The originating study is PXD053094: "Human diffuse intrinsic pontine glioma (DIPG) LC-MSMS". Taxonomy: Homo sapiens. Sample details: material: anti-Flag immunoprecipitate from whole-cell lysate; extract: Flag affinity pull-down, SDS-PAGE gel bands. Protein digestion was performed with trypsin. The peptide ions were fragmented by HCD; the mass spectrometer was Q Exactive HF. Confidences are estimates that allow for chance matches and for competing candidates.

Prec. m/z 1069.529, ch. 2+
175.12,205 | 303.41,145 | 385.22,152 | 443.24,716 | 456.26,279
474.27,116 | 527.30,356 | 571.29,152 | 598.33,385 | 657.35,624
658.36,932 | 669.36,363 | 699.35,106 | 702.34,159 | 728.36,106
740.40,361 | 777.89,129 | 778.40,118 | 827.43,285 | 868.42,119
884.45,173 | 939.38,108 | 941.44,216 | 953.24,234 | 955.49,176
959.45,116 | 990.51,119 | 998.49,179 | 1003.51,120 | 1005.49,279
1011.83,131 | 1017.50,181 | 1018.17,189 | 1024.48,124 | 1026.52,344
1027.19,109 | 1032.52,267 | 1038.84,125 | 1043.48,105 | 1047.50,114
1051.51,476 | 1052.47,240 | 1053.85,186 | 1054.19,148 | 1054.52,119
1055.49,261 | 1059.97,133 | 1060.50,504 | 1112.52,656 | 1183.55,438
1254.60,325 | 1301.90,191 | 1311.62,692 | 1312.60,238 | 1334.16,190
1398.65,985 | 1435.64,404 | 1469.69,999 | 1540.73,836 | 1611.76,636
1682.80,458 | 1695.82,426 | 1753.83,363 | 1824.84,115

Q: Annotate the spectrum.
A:
175.12	y1 +R
443.24	y5
571.29	y7 +GA
699.35	y9 +GA
941.44	y13
998.49	y14 +G
1055.49	y15 +G
1112.52	y16 +G
1183.55	y17 +A
1398.65	y20 +SGA
1469.69	y21 +A
1540.73	y22 +A
1611.76	y23 +A
1682.80	y24 +A
1753.83	y25 +A
1824.84	y26 +A
385.22	b5
456.26	b6 +A
527.30	b7 +A
598.33	b8 +A
669.36	b9 +A
740.40	b10 +A
827.43	b11 +S
884.45	b12 +G
955.49	b13 +A
1026.52	b14 +A
1254.60	b18
1311.62	b19 +G
1695.82	b25
868.42	y25-18^2
1060.50	precursor-18^2

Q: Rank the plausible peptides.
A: GKGAAAAAAASGAAGGGGGGAGAGAPGGGR (firm)

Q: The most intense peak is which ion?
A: The ion observed at m/z 1469.69 is y21. It represents the last 21 residues (ASGAAGGGGGGAGAGAPGGGR), charge 1+.

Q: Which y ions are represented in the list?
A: y1, y5, y7, y9, y13, y14, y15, y16, y17, y20, y21, y22, y23, y24, y25 and y26.

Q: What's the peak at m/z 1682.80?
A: The peak at m/z 1682.80 comes from y24, that is, the last 24 residues (AAAASGAAGGGGGGAGAGAPGGGR), charge 1+.

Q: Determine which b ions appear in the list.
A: b5, b6, b7, b8, b9, b10, b11, b12, b13, b14, b18, b19 and b25.